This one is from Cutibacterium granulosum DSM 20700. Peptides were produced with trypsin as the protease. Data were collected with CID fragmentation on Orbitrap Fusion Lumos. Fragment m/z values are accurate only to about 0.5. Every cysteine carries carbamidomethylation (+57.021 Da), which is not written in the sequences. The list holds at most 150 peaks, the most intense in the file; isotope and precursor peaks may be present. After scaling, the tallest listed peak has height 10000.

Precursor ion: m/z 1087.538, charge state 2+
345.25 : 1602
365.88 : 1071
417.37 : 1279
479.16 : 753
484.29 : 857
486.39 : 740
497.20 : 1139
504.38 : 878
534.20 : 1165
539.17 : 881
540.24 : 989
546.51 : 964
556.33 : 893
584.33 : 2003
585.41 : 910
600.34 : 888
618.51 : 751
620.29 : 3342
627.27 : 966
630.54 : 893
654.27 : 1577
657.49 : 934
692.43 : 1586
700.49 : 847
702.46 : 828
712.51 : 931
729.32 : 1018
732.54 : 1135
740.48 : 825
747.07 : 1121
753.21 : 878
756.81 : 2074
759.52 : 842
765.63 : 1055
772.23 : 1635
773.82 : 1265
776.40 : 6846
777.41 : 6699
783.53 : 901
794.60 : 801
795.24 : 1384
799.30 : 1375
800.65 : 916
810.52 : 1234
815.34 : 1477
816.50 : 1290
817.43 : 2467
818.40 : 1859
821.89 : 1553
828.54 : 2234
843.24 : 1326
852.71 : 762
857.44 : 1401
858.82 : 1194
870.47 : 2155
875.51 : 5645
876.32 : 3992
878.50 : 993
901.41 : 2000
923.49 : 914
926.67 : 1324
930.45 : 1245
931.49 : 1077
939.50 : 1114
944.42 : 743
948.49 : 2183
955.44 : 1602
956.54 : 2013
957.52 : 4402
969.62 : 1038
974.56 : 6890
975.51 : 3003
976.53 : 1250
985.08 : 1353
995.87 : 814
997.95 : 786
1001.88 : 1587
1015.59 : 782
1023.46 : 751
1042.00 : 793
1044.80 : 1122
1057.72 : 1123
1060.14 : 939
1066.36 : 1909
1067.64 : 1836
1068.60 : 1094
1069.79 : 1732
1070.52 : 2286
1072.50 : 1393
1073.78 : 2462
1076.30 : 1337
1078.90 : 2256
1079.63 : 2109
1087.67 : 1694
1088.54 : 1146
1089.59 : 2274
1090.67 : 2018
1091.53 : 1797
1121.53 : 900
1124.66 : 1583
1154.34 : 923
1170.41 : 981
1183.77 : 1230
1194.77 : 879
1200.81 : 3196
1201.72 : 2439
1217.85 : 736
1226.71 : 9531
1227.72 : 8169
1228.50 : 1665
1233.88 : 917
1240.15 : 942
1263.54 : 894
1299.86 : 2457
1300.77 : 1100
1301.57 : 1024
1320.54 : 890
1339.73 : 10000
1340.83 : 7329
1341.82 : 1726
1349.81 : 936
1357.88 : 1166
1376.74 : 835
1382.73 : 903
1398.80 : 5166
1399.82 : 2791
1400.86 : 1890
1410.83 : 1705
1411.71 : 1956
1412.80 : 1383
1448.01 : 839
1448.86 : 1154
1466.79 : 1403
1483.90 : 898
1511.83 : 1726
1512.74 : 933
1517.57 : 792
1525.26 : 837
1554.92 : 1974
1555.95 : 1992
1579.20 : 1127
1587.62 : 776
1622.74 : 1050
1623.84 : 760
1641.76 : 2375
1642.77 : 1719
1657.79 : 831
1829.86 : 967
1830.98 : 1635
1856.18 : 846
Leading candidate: ATFDVETALHDVVGVCDAVR
Confidence: secure, 99%
Calculated monoisotopic mass: 2173.0474 Da
Matched intensity: 39%
Species: Cutibacterium granulosum
Observed mass: 2173.061 Da
Peak annotations: 345.25 is y3 | 620.29 is y5 | 776.40 is y7 | 817.43 is b8-H2O | 857.44 is y8-H2O | 870.47 is y16++ | 875.51 is y8 | 876.32 is y8 iso1 | 930.45 is b9-H2O | 948.49 is b9 | 956.54 is y9-H2O | 957.52 is y9-NH3 | 974.56 is y9 | 975.51 is y9 iso1 | 1089.59 is y10 | 1226.71 is y11 | 1227.72 is y11 iso1 | 1339.73 is y12 | 1340.83 is y12 iso1 | 1398.80 is b13 | 1399.82 is b13 iso1 | 1410.83 is y13 | 1511.83 is y14 | 1512.74 is y14 iso1 | 1554.92 is b15 | 1555.95 is b15 iso1 | 1829.86 is b17